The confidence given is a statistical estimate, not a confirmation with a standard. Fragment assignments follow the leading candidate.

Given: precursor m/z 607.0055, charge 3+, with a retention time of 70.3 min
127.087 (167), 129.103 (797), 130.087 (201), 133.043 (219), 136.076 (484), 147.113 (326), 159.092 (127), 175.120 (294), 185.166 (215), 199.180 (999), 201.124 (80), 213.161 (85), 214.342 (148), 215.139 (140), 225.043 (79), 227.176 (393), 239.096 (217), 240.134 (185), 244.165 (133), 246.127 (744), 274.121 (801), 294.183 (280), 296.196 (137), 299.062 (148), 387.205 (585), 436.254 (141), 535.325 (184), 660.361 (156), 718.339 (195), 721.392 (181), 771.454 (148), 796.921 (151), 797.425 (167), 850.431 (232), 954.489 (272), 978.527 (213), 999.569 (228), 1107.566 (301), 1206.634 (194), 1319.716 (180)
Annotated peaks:
* 147.113 = y1 +K
* 294.183 = y2 +F
* 436.254 = y4 +AA
* 535.325 = y5 +V
* 721.392 = y7 +AD
* 850.431 = y8 +E
* 978.527 = y9 +K
* 1107.566 = y10 +E
* 1206.634 = y11 +V
* 1319.716 = y12 +I
* 660.361 = y12^2
* 796.921 = y14^2 +C[+57.0215]I
* 227.176 = b2 +LL
* 387.205 = b3 +C[+57.0215]
* 129.103 = y1-H2O
* 130.087 = y1-NH3
* 199.180 = a2
* 185.166 = int(IV-CO)
* 213.161 = int(IV)
* 246.127 = int(LC[+57.0215]-CO)
* 274.121 = int(LC[+57.0215])
* 133.043 = imm. C(cam)
* 797.425 = y14^2 isotope
Suggested sequence: LLC[+57.0215]IIVEKEADVAAFK
Match confidence: 99%
PTMs: carbamidomethylation on C3 | Mass error: -0.8 ppm | Explained intensity: 71% | Bond coverage: 12 of 15 | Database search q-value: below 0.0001 | Neutral mass: 1817.995 Da

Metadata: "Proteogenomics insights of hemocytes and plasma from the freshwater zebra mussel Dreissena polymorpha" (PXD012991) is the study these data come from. The sample was sourced from Dreissena polymorpha. The enzyme used for digestion was trypsin. Data were collected on Q Exactive.